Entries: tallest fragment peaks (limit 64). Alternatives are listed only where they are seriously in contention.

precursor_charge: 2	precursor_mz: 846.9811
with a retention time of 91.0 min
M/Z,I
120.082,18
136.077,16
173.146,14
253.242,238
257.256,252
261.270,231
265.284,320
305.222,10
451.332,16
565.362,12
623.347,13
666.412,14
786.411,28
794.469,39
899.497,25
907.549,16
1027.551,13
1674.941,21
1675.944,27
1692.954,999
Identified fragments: 120.082 = imm. F, 136.077 = imm. Y, 565.362 = y2, 623.347 = b3, 666.412 = y3, 786.411 = b4, 794.469 = y4, 899.497 = b5, 907.549 = y5, 1027.551 = b6, 1692.954 = prec
Peptide: (+304.21)-GNFYIQTNK(+304.21)
Chance of being right: 90%
Modified residues: a TMTpro tag on the N-terminus and a TMTpro tag on K9
Elemental formula: C65[13C]14H123N15[15N]4O21
Monoisotopic mass: 1691.9492 Da
Mass error: -0.9 ppm
Intensity explained: 51%
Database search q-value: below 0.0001
From protein: NADH-cytochrome b5 reductase (LOC100752211, G3H3L4)
Measured neutral mass: 1691.948 Da
Order not fixed by the main ion series: G1-F3, N8-K9

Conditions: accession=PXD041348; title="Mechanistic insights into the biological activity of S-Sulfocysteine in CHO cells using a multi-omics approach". Source organism: Cricetulus griseus. Recorded for this sample: run type: fraction series; strain: CHO-K1 GS; material: cells; extract: tryptic peptides, high pH reversed-phase fraction; fraction: fraction 4. The proteins underwent trypsin digestion. What were the spectra measured on? timsTOF Pro.